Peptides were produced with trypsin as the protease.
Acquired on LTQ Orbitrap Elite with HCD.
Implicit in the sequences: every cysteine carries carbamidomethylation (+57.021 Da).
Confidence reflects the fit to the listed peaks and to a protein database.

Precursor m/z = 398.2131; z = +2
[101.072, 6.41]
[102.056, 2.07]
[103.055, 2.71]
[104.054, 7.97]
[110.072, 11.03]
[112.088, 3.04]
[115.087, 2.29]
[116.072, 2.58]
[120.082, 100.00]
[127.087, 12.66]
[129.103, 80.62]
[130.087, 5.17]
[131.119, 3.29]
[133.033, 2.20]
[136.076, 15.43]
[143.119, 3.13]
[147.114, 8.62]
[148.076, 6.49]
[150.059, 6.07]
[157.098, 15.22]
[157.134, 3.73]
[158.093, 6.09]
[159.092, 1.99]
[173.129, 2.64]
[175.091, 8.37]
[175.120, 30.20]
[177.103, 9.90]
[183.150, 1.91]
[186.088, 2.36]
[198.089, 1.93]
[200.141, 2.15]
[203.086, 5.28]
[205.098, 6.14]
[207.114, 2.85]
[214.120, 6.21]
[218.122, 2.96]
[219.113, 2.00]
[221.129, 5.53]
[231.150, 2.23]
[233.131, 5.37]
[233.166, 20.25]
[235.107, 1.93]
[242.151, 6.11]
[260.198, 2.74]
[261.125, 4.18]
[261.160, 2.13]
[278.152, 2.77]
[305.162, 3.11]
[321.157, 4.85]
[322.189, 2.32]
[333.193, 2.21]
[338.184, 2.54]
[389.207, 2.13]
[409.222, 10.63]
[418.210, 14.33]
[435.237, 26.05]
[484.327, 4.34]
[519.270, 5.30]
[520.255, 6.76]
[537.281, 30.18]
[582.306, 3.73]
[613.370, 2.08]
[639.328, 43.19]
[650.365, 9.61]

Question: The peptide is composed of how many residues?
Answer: It contains 7 residues.

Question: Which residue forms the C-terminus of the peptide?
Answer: It is arginine (R).

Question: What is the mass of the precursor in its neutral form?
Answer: 794.412 Da [(m/z − 1.00728) × 2].

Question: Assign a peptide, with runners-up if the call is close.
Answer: {"GVGFPYR": "fairly high, 95%"}

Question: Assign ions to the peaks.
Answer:
120.082 imm. F
129.103 a2
639.328 y5
175.120 y1
435.237 y3
136.076 imm. Y
157.098 b2
418.210 y3-NH3
177.103 internal GF-CO
214.120 b3
205.098 internal GF
158.093 y1-NH3
233.131 internal PY-CO
321.157 y2-NH3
261.125 internal PY
582.306 y4
112.088 imm. R-NH3
338.184 y2
389.207 p-H2O++

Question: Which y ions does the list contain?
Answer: y1, y2, y3, y4 and y5.